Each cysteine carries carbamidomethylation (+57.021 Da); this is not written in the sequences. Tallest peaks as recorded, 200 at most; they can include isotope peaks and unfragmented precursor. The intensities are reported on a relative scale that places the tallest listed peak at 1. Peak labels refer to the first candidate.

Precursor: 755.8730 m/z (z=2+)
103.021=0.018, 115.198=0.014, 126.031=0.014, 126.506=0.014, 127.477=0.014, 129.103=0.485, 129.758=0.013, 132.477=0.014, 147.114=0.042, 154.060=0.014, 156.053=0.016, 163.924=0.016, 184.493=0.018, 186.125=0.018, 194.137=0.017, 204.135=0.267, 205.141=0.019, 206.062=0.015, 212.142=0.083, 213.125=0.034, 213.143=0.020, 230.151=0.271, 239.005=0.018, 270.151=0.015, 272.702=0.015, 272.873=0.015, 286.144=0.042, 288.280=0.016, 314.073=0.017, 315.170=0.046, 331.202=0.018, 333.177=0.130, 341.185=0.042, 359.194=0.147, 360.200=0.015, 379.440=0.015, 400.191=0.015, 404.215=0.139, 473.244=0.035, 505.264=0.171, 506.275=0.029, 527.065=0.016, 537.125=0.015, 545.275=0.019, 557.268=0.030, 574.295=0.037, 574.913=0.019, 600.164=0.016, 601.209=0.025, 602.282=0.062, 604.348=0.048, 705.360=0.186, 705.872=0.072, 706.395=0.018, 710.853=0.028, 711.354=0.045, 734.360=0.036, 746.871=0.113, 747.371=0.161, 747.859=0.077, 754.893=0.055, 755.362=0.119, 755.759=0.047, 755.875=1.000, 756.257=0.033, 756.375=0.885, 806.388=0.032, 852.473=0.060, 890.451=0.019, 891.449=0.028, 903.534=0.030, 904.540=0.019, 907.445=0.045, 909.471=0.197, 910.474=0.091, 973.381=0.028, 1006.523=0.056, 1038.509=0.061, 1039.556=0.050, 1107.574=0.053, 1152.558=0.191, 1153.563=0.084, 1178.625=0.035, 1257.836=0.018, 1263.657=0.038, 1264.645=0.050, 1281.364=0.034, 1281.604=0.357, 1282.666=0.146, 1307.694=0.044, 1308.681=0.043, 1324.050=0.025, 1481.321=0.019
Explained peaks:
y1-H2O: 129.103
y1: 147.114
y2-H2O: 186.125
y2: 204.135
y2 M+1: 205.141
b2-H2O: 212.142
b2-NH3: 213.125
b2-H2O M+1: 213.143
b2: 230.151
y3-H2O: 315.170
a3: 331.202
y3: 333.177
b3-H2O: 341.185
b3: 359.194
b3 M+1: 360.200
y4: 404.215
y5: 505.264
b5: 602.282
parent-H2O++: 746.871
parent-H2O++ M+1: 747.371
parent++: 755.875
parent++ M+1: 756.375
y9: 909.471
y9 M+1: 910.474
y10: 1038.509
y11: 1152.558
y11 M+1: 1153.563
y12: 1281.604
Proposed peptide: TKENEGFTVTAEGK - 0.99
Mods: none | Chemical formula: C64H103N17O25 | Share of listed intensity explained: 70% | Cleavages seen: 9 of 13 | Protein match: Complement C3 (C3, P01024) | Residues: 1324-1337 | Organism: Homo sapiens | Measured neutral mass: 1509.731 Da | Order taken from the database: T1-K2, G6-V9

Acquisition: Organism: Homo sapiens. MS2 fragmentation method: HCD.